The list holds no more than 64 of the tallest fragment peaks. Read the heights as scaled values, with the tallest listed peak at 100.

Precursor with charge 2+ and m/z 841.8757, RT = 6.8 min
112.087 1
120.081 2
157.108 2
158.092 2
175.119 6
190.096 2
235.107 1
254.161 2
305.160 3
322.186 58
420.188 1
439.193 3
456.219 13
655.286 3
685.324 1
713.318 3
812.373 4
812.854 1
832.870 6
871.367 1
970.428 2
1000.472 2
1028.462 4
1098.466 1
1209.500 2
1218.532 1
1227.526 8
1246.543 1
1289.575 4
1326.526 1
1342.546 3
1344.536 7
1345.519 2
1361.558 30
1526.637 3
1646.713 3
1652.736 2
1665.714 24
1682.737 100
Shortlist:
1. RPSDQEVSESMDFR (prob. 0.99)
Modifications: none | Elemental formula: C68H107N21O27S | Intensity explained: 86% | Cleavages seen: 10 of 13 | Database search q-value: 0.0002 | Neutral mass: 1681.737 Da | Stretches of unproven order: Q5-E6, S8-E9, S10-M11
Ions assigned:
112.087	immonium R-NH3
120.081	immonium F
157.108	y1-H2O
158.092	y1-NH3
175.119	y1
254.161	b2
305.160	y2-NH3
322.186	y2
420.188	y3-NH3
439.193	b4-NH3
456.219	b4
655.286	y5
685.324	a6
713.318	b6
832.870	parent-H2O^2
871.367	y7
970.428	y8
1000.472	a9
1028.462	b9
1098.466	b10-NH3
1218.532	a11
1227.526	y10
1246.543	b11
1342.546	y11
1344.536	b12-NH3
1361.558	b12
1526.637	y13
1682.737	parent

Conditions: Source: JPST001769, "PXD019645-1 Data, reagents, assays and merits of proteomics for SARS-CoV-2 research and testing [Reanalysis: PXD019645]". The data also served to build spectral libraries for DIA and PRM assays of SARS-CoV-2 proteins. Proteolysis: trypsin. Data acquired on Orbitrap Fusion Lumos.